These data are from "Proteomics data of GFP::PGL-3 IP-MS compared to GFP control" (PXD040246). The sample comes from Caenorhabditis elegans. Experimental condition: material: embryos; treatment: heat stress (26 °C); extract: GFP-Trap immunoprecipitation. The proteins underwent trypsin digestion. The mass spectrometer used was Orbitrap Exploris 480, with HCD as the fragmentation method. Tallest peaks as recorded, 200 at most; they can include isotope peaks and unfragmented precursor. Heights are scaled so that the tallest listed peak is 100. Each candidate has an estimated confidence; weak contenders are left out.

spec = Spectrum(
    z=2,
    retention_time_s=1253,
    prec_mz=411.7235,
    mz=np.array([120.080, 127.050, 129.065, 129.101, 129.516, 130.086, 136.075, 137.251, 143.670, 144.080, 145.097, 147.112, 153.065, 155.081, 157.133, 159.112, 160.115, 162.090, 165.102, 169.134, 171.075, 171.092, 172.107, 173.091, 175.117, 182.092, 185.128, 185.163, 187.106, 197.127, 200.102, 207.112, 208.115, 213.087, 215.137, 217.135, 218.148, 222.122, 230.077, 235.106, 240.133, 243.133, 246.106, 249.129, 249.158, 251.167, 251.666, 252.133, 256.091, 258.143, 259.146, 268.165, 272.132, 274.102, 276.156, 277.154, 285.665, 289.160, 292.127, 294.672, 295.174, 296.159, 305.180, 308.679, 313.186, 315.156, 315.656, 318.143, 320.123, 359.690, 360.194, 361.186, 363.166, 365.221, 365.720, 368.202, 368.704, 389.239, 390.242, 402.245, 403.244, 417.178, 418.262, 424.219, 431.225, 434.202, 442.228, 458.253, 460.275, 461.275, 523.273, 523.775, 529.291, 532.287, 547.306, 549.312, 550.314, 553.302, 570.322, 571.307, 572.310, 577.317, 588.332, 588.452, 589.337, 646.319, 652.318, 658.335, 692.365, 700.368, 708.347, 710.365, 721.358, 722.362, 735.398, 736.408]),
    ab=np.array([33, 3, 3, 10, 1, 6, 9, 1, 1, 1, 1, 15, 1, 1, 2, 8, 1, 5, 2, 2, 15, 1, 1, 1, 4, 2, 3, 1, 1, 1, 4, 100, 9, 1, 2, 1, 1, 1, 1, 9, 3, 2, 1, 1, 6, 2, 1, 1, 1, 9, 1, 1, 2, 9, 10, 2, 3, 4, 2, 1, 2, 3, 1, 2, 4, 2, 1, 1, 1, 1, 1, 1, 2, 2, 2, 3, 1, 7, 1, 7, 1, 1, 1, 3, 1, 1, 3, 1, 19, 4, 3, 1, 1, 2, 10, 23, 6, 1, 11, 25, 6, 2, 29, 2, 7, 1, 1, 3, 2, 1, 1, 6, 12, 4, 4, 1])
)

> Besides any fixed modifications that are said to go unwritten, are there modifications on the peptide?
No, nothing to report.

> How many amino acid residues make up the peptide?
Its length is 7 residues.

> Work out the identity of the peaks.
a2 = 207.11, immonium F = 120.08, y5 = 588.33, y5-NH3 = 571.31, y4 = 460.28, y1 = 147.11, y5-H2O = 570.32, y2 = 276.16, y1-H2O = 129.10, b2 = 235.11, y2-H2O = 258.14, a2 isotope = 208.12, y5 isotope = 589.34, y3 = 389.24, y5-NH3 isotope = 572.31, y1-NH3 = 130.09, internal QAL = 313.19, y6 = 735.40, internal QA = 200.10, y4 isotope = 461.28, y5-H2O^2+ = 285.67, internal AL = 185.13, internal QALE = 442.23, y6^2+ = 368.20, internal AL-CO = 157.13, b3 = 363.17, internal LE = 243.13, internal LE-CO = 215.14, b4 = 434.20, y6-NH3^2+ = 359.69, internal QA-CO = 172.11, y6 isotope = 736.41, y5^2+ = 294.67, y6^2+ isotope = 368.70, y6-NH3^2+ isotope = 360.19, y2-H2O isotope = 259.15, y3 isotope = 390.24, b4-NH3 = 417.18

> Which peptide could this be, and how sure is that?
SFQALEK (90%)

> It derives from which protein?
TPR_REGION domain-containing protein (ttc-37, Q9BKR2), residues 164 to 170.

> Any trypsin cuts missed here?
Missed sites: 0.

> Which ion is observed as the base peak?
Assignment for m/z 207.112: a2, i.e. the first 2 residues (SF), charge 1+, minus CO.